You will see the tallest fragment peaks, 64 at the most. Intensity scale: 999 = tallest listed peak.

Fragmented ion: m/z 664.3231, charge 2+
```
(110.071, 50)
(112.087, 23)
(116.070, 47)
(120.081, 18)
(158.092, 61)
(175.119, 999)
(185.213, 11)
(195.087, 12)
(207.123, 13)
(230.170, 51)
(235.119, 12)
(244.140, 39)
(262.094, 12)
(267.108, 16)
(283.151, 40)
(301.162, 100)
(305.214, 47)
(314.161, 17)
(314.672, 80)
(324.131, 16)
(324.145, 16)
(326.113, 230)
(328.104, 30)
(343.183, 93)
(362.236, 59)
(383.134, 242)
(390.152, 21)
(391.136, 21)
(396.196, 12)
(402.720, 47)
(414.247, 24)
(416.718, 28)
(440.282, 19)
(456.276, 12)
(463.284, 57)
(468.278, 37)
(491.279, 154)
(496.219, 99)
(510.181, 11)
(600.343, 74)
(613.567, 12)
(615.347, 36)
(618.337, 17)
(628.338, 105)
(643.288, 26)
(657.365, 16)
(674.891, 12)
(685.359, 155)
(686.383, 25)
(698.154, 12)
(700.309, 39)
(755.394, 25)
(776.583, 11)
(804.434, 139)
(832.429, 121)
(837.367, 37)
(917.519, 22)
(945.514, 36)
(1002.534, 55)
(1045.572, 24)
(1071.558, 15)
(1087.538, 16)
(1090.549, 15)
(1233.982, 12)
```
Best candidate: (+304.21)-GEHGFIGC(+47.98)R (0.90)
Calculated monoisotopic mass: 1326.6311 Da; Precursor error: +0.4 ppm; Matched intensity: 77%; Taxon: Mus musculus
Assigned peaks: [(175.119, "y1 +R"), (326.113, "y2 +C(+47.98)"), (383.134, "y3 +G"), (496.219, "y4 +I"), (643.288, "y5 +F"), (700.309, "y6 +G"), (837.367, "y7 +H"), (362.236, "b1 +(+304.21)-G"), (491.279, "b2 +E"), (628.338, "b3 +H"), (685.359, "b4 +G"), (343.183, "b4(2+)"), (832.429, "b5 +F"), (416.718, "b5(2+)"), (945.514, "b6 +I"), (1002.534, "b7 +G"), (158.092, "y1-17"), (463.284, "a2"), (600.343, "a3"), (657.365, "a4"), (804.434, "a5"), (917.519, "a6"), (195.087, "internal HG"), (267.108, "internal EH"), (324.131, "internal EHG"), (110.071, "Imm-H"), (112.087, "Imm-R-17"), (120.081, "Imm-F"), (305.214, "intact tag")]

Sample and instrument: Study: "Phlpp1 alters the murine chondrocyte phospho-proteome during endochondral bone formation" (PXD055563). The sample was taken from Mus musculus. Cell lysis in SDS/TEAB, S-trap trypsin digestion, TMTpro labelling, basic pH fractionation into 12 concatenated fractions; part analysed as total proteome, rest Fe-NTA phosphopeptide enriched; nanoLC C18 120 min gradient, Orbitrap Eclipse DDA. Recorded for this sample: material: chondrocytes; extract: total protein (unenriched); fraction: 06. Protease used: trypsin.